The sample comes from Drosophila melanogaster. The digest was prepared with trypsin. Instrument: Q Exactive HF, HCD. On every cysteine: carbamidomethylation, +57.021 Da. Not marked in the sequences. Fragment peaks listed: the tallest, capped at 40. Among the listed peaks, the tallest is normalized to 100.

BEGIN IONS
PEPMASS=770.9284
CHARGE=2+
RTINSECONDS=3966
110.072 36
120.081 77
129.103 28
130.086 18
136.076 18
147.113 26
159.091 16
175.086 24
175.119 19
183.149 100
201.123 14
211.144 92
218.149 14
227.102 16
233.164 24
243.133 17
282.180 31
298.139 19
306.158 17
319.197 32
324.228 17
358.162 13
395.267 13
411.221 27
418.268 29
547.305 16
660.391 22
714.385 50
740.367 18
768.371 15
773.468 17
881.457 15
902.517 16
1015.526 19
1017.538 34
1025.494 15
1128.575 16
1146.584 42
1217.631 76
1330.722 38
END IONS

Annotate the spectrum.
- 129.10: y1-H2O
- 130.09: y1-NH3
- 147.11: y1
- 183.15: a2
- 201.12: y2-NH3
- 211.14: b2
- 218.15: y2
- 243.13: int EL
- 282.18: int PLA
- 319.20: y3
- 324.23: b3
- 358.16: int DEL
- 395.27: b4
- 411.22: int PLAE
- 418.27: y4
- 547.31: y5
- 660.39: y6
- 714.39: y13++
- 768.37: b7
- 773.47: y7
- 881.46: b8
- 902.52: y8
- 1017.54: y9
- 1128.58: y10-H2O
- 1146.58: y10
- 1217.63: y11
- 1330.72: y12

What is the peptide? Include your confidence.
LPLAEDELLEVTAK (firm)

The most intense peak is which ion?
The ion at m/z 183.149 is a2, corresponding to the first 2 residues (LP), charge 1+, minus CO.

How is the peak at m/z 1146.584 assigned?
The peak at m/z 1146.584 is the ion y10, which here means the last 10 residues (EDELLEVTAK), charge 1+.

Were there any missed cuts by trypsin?
No missed cleavages.